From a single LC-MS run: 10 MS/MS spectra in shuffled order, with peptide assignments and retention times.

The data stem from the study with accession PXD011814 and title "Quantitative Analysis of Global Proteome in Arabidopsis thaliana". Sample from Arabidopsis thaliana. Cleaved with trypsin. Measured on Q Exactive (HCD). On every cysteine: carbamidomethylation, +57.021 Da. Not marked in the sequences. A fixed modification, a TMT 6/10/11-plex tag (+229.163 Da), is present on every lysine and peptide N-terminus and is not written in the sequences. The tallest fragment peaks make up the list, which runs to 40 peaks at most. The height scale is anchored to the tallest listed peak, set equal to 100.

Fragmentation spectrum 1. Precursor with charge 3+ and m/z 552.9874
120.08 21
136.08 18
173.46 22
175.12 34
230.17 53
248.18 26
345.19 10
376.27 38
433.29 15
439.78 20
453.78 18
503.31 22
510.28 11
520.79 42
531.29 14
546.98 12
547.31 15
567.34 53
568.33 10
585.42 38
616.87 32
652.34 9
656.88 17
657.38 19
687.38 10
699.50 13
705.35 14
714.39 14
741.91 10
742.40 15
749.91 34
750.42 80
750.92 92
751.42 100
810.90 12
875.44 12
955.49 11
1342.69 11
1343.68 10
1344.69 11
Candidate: DKGFVQVYSR (firm, 99%)
Fragment annotation:
- Imm-F, 120.08
- Imm-Y, 136.08
- y1, 175.12
- cleaved tag, 230.17
- b1, 345.19
- b4++, 453.78
- b5++, 503.31
- p-H2O+++, 546.98
- p-NH3+++, 547.31
- b6++, 567.34
- b7++, 616.87
- y5, 652.34
- y9++, 656.88
- y9++ iso1, 657.38
- b9++, 741.91
- y6, 751.42
- y8, 955.49
RT (min): 20.2

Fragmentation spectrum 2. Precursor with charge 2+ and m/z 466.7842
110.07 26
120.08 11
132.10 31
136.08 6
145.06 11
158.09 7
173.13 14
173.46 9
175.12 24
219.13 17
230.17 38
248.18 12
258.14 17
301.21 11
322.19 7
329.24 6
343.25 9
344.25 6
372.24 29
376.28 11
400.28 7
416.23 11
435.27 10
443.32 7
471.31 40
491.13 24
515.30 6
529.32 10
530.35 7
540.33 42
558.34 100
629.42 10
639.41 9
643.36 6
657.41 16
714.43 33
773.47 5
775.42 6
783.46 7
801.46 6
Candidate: AAVSVGSI (firm, 99%)
Fragment annotation:
- y1, 132.10
- internal GS, 145.06
- y2, 219.13
- cleaved tag, 230.17
- y3-H2O, 258.14
- b1, 301.21
- a2, 344.25
- b2, 372.24
- a3, 443.32
- b3, 471.31
- a4, 530.35
- b4-H2O, 540.33
- b4, 558.34
- a5, 629.42
- b5-H2O, 639.41
- b5, 657.41
- b6, 714.43
- a7, 773.47
- b7-H2O, 783.46
- b7, 801.46
RT (min): 24.7

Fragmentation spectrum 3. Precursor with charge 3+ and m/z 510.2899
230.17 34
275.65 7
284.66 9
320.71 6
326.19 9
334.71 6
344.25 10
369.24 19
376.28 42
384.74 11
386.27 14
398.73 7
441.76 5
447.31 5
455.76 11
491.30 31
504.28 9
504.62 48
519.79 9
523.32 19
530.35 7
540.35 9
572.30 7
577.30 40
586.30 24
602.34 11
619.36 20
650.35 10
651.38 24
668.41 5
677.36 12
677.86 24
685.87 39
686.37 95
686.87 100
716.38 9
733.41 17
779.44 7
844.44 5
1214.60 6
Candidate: RPGQQNQDK (firm, 99%)
Fragment annotation:
- cleaved tag, 230.17
- b4-NH3++, 326.19
- b4++, 334.71
- y1, 376.28
- b1, 386.27
- b5++, 398.73
- b6++, 455.76
- y2, 491.30
- p-H2O+++, 504.28
- p-NH3+++, 504.62
- b7++, 519.79
- b3-NH3, 523.32
- b3, 540.35
- y8++, 572.30
- b8++, 577.30
- y3-NH3, 602.34
- y3, 619.36
- b4-NH3, 651.38
- b4, 668.41
- y4-NH3, 716.38
- y4, 733.41
- b5-NH3, 779.44
- y5-NH3, 844.44
RT (min): 8.4

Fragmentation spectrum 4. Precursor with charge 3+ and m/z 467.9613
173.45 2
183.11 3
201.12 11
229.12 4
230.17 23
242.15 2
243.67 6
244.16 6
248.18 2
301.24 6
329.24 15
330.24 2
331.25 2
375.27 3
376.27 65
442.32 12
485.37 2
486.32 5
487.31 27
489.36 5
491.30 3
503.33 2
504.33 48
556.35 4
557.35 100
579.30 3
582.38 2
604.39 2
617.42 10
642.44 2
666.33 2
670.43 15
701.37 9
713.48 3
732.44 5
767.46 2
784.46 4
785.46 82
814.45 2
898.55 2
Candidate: VLDIDLQK (firm, 99%)
Fragment annotation:
- internal LD-CO, 201.12
- internal LD, 229.12
- cleaved tag, 230.17
- internal LQ, 242.15
- y2-NH3++, 244.16
- a1, 301.24
- b1, 329.24
- y1, 376.27
- b2, 442.32
- y2-NH3, 487.31
- y2, 504.33
- b3, 557.35
- y3, 617.42
- a4, 642.44
- b4, 670.43
- y4, 732.44
- b5-H2O, 767.46
- b5, 785.46
- b6, 898.55
RT (min): 29.0

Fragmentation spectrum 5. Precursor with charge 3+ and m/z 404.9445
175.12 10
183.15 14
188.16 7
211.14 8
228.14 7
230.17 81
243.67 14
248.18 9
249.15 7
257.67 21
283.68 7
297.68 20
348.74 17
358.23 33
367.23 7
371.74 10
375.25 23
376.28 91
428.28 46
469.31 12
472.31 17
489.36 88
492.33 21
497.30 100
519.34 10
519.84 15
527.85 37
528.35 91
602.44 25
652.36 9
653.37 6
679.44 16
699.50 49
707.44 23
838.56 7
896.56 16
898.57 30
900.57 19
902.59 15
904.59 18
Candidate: AGPRLIK (good, 90%)
Fragment annotation:
- cleaved tag, 230.17
- b4-NH3++, 297.68
- b2, 358.23
- y1, 376.28
- y2, 489.36
- y3, 602.44
- b5-NH3, 707.44
- y5-NH3, 838.56
RT (min): 14.9

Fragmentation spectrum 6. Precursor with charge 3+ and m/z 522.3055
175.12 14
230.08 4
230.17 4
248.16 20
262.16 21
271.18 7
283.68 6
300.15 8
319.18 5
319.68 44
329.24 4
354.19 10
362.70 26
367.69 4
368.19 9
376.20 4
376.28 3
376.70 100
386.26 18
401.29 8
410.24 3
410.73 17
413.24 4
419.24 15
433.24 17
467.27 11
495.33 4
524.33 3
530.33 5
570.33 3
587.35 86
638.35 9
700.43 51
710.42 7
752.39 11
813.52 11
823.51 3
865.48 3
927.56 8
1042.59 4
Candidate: VGHDNLIGEIIR (firm, 99%)
Fragment annotation:
- y1, 175.12
- internal DN, 230.08
- cleaved tag, 230.17
- b3++, 262.16
- y2-NH3, 271.18
- internal IGE, 300.15
- b4++, 319.68
- b1, 329.24
- b5-H2O++, 367.69
- b5-NH3++, 368.19
- b5++, 376.70
- b2, 386.26
- y3, 401.29
- internal LIGE, 413.24
- b6++, 433.24
- a3, 495.33
- y4, 530.33
- y5-NH3, 570.33
- y5, 587.35
- b4, 638.35
- y6, 700.43
- b5, 752.39
- y7, 813.52
- b6, 865.48
- y8, 927.56
- y9, 1042.59
RT (min): 26.4

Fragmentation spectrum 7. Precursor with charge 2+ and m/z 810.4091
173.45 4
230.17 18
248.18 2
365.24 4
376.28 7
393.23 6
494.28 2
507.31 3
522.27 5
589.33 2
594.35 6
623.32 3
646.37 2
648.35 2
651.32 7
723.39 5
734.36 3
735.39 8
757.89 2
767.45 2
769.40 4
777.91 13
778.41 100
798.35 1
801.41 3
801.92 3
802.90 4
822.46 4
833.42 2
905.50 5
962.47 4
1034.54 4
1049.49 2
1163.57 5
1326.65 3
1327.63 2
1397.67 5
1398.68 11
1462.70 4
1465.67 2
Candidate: YEEM(+15.99)VESMK (firm, 99%)
Fragment annotation:
- cleaved tag, 230.17
- a1, 365.24
- y1, 376.28
- b1, 393.23
- a2, 494.28
- y2, 507.31
- b2, 522.27
- y3, 594.35
- a3, 623.32
- b3, 651.32
- y4, 723.39
- b4-CH4SO, 734.36
- p-CH4SO++, 778.41
- b4, 798.35
- p-H2O++, 801.41
- p-H2O++ iso1, 801.92
- y5, 822.46
- b5-CH4SO, 833.42
- y6-CH4SO, 905.50
- b6-CH4SO, 962.47
- y7-CH4SO, 1034.54
- y8-CH4SO, 1163.57
RT (min): 21.5

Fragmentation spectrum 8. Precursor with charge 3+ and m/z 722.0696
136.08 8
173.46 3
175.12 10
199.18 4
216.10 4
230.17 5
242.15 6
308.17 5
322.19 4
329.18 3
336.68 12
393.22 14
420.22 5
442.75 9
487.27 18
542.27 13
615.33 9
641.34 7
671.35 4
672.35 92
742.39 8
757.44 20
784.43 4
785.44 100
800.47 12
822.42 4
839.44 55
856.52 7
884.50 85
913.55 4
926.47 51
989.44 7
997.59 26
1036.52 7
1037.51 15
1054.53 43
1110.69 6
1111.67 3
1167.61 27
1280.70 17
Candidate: AADQGLVILQSPTVGYFR (firm, 99%)
Fragment annotation:
- Imm-Y, 136.08
- y1, 175.12
- internal QS, 216.10
- cleaved tag, 230.17
- internal LQ, 242.15
- y2, 322.19
- internal LQS, 329.18
- y7++, 420.22
- b3, 487.27
- y4, 542.27
- b4, 615.33
- y5, 641.34
- b5, 672.35
- y6, 742.39
- a6, 757.44
- b6, 785.44
- y7-NH3, 822.42
- y7, 839.44
- b7, 884.50
- y8, 926.47
- b8, 997.59
- y9-H2O, 1036.52
- y9-NH3, 1037.51
- y9, 1054.53
- y10, 1167.61
- y11, 1280.70
RT (min): 32.6

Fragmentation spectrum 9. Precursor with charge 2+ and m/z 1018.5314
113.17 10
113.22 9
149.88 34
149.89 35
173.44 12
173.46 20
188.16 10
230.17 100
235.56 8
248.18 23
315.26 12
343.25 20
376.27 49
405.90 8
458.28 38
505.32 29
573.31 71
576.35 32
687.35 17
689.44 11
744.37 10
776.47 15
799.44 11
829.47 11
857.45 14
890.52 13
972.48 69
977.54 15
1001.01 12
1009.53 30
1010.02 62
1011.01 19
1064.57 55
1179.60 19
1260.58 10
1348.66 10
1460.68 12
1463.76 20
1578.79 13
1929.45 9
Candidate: LDDNGLDSSNSLAEK (firm, 99%)
Fragment annotation:
- cleaved tag, 230.17
- a1, 315.26
- b1, 343.25
- y1, 376.27
- b2, 458.28
- y2, 505.32
- b3, 573.31
- y3, 576.35
- b4, 687.35
- y4, 689.44
- b5, 744.37
- y5, 776.47
- b6, 857.45
- y6, 890.52
- b7, 972.48
- y7, 977.54
- p-H2O++, 1009.53
- p-NH3++, 1010.02
- y8, 1064.57
- y9, 1179.60
- b10, 1260.58
- b12, 1460.68
- y12, 1463.76
- y13, 1578.79
RT (min): 23.5

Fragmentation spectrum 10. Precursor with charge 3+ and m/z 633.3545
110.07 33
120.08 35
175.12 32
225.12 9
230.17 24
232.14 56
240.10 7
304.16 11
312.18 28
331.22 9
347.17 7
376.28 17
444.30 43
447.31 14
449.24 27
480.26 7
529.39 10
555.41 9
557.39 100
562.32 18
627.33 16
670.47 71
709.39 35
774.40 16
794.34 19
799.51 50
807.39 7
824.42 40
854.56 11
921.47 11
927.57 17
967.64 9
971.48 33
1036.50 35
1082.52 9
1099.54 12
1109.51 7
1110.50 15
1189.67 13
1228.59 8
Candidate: TLLLEQFDFLHHR (firm, 99%)
Fragment annotation:
- Imm-H, 110.07
- Imm-F, 120.08
- y1, 175.12
- y3++, 225.12
- cleaved tag, 230.17
- y2, 312.18
- b1, 331.22
- b2, 444.30
- y3, 449.24
- a3, 529.39
- b3, 557.39
- y4, 562.32
- b4, 670.47
- y5, 709.39
- b5, 799.51
- y6-NH3, 807.39
- y6, 824.42
- b6, 927.57
- y7, 971.48
- y8-NH3, 1082.52
- y8, 1099.54
- b8, 1189.67
- y9, 1228.59
RT (min): 31.9